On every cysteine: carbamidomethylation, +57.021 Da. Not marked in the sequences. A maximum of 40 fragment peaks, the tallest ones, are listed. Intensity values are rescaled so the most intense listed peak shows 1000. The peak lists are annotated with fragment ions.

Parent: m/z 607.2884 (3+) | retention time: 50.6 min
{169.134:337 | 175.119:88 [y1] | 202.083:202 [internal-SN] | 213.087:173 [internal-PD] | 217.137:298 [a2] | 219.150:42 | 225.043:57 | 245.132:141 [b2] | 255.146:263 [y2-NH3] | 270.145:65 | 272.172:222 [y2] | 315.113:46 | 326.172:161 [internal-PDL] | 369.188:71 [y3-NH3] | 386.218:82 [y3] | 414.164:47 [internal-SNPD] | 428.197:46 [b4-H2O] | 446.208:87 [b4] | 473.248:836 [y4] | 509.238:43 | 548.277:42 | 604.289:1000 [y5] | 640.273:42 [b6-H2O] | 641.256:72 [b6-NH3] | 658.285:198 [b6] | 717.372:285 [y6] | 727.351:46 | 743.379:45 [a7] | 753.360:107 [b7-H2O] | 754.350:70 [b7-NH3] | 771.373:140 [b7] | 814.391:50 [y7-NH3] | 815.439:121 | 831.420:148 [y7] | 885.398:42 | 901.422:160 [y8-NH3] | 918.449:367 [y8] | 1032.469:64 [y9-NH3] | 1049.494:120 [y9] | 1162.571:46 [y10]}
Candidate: LMSNPDLMSNLMSNPR (firm, 99%)
Molecular formula: C74H126N22O25S3; Mass error: +0.4 ppm; Matched intensity: 87%; Observed mass: 1818.843 Da

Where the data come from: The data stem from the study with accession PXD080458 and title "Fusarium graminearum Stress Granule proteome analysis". Taxonomy: Fusarium graminearum. The peptides come from proteins digested with trypsin. The instrument used was Q Exactive.